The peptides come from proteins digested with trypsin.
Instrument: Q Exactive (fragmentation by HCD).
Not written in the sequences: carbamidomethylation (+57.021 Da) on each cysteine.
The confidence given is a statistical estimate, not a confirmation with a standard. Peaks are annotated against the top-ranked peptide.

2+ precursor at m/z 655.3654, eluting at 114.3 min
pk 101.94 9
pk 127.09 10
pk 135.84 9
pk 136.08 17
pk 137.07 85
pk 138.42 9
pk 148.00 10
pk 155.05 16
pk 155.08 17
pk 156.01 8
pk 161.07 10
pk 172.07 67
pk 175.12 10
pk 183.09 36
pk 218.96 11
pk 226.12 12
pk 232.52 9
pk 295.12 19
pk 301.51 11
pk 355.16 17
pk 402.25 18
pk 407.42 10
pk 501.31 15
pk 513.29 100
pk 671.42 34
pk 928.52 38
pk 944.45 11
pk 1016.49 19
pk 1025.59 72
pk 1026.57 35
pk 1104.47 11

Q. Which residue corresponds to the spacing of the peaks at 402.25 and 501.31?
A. Delta = 99.06; match: valine (V) (residue mass 99.07).

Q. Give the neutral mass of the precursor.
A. Mass (neutral) 1308.716 Da, computed as (m/z − 1.00728) × 2.

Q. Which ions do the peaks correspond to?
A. 513.29 [y10^2], 172.07 [b2], 928.52 [y9], 671.42 [y6], 402.25 [y3], 355.16 [PGAE internal], 155.08 [PG internal], 155.05 [b2-NH3], 501.31 [y4], 226.12 [PGA internal], 175.12 [y1], 127.09 [PG-CO internal]

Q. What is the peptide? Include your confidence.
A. GNLPGAEGLVVQR
P(correct): 0.99

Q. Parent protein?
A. Clathrin heavy chain (PHYPADRAFT_227829, A9U2Z4), residues 368 to 380 (not unique: other genes encoding it, 3).

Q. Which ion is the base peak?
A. m/z 513.29 is due to y10^2, that is, the last 10 residues (PGAEGLVVQR), charge 2+.

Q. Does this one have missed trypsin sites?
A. It has none.